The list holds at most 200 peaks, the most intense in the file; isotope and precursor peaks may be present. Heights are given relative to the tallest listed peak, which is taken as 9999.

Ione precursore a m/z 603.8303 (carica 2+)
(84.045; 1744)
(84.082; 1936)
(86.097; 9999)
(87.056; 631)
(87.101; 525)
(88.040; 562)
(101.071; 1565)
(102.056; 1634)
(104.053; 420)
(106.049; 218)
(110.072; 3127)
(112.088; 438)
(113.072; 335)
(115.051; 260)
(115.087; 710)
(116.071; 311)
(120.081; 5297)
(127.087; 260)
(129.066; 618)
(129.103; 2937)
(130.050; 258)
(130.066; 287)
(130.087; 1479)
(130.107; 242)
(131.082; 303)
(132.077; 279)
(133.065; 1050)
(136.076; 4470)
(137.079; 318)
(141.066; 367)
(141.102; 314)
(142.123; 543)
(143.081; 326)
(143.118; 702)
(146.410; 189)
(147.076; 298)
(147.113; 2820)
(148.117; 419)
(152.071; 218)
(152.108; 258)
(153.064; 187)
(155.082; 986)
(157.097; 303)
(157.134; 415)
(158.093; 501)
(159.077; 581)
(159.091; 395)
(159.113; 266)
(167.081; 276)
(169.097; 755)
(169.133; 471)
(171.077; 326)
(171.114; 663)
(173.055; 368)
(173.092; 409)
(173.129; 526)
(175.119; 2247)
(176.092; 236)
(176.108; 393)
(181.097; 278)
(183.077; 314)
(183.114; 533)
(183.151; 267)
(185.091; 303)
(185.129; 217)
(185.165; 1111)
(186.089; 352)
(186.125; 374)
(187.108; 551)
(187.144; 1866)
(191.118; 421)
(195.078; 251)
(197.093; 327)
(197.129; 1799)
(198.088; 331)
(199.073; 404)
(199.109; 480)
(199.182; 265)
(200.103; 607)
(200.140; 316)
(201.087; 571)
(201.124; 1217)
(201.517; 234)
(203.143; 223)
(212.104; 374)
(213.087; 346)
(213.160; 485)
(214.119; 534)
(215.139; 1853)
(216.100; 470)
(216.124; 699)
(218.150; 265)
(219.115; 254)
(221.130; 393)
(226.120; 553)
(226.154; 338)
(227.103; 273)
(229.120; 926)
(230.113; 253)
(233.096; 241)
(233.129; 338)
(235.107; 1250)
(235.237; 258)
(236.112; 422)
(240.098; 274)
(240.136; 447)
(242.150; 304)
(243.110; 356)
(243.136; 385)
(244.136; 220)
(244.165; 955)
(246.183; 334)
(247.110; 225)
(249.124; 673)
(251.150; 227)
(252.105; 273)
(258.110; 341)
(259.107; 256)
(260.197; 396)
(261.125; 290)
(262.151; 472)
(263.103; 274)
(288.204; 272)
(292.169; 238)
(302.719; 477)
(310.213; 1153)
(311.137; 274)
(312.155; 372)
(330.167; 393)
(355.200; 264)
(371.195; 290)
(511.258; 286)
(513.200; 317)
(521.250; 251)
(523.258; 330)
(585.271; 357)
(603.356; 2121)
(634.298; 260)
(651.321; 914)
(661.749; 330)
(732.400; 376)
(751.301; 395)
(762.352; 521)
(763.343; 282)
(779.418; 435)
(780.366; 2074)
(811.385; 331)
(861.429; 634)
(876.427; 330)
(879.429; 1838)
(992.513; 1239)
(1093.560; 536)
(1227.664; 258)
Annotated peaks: 175.119 = y1 +R, 262.151 = y2 +S, 523.258 = y4 +NF, 651.321 = y5 +Q, 780.366 = y6 +E, 879.429 = y7 +V, 992.513 = y8 +L, 1093.560 = y9 +T, 215.139 = b2 +LT, 158.093 = y1-NH3, 244.136 = y2-H2O, 634.298 = y5-NH3, 762.352 = y6-H2O, 763.343 = y6-NH3, 861.429 = y7-H2O, 197.129 = b2-H2O, 310.213 = b3-H2O, 187.144 = a2, 84.045 = immonium E-H2O, 86.097 = immonium L/I, 87.056 = immonium N, 101.071 = immonium Q, 102.056 = immonium E, 112.088 = immonium R-NH3, 120.081 = immonium F, 87.101 = immonium L/I isotope
Match: LTLVEQNFSR [very high]
Elemental formula: C53H87N15O17; Share of listed intensity explained: 38%; Backbone bonds with an ion: 8 of 9; Protein match: Spectrin beta chain (sma-1, G5EFW3); Protein's organism: Caenorhabditis elegans; Observed mass: 1205.646 Da

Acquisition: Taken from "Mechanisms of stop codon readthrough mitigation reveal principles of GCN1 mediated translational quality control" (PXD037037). Species in the dataset: Caenorhabditis elegans and Homo sapiens. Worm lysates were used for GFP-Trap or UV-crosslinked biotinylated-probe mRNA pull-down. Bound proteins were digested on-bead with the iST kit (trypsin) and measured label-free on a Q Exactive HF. Proteins were proteolysed with trypsin. Run on Q Exactive HF, fragmented with HCD.